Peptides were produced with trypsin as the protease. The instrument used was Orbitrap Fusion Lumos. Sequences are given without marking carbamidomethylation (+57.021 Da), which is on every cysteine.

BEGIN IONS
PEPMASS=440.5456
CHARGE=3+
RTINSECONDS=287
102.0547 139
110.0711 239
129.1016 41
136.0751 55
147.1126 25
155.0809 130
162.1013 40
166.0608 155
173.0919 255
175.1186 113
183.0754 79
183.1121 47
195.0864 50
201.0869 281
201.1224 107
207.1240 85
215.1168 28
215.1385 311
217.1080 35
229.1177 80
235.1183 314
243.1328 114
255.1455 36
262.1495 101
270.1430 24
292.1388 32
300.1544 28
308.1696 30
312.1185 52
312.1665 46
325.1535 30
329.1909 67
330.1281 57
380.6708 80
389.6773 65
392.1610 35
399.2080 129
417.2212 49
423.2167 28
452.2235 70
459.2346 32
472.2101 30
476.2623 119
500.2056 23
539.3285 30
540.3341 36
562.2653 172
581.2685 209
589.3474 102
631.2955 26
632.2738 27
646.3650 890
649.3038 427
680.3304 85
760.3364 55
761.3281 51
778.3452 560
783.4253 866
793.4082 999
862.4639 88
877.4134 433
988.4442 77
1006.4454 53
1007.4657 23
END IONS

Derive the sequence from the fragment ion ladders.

The precursor at m/z 440.5456, charge 3+, has a neutral mass of 1318.615 Da.

y series read C-terminus first; origin at water plus a proton (19.018):
y1 175.1186: +156.1008 = R
y2 262.1495: +87.0309 = S
y3 399.2080: +137.0585 = H
y4 562.2653: +163.0573 = Y
y5 649.3038: +87.0385 = S
y6 778.3452: +129.0414 = E
y7 877.4134: +99.0682 = V
y8 1006.4454: +129.0320 = E
Delta (MH+ - last y): 313.18 = a gap (residues unknown)

Together the steps give {313.18}EVESYHSR, with each open stretch written as its mass.

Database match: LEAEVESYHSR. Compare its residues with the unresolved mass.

313.18 Da is LEA, whose residues add up to 313.164.
Total: 1318.615 Da calculated, 1318.615 Da from the precursor.

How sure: very strong, 99%
Labelled peaks: immonium E at 102.05, immonium H at 110.07, immonium Y at 136.08, y1 at 175.12, a2 at 215.14, b2 at 243.13, y2 at 262.15, int(AEV) at 300.15, int(EAE-H2O) at 312.12, y5²⁺ at 325.15, int(EAE) at 330.13, y6-H2O²⁺ at 380.67, y6²⁺ at 389.68, y3 at 399.21, y4 at 562.27, y5-H2O at 631.30, y5-NH3 at 632.27, y5 at 649.30, y6-H2O at 760.34, y6-NH3 at 761.33, y6 at 778.35, y7 at 877.41, y8-H2O at 988.44, y8 at 1006.45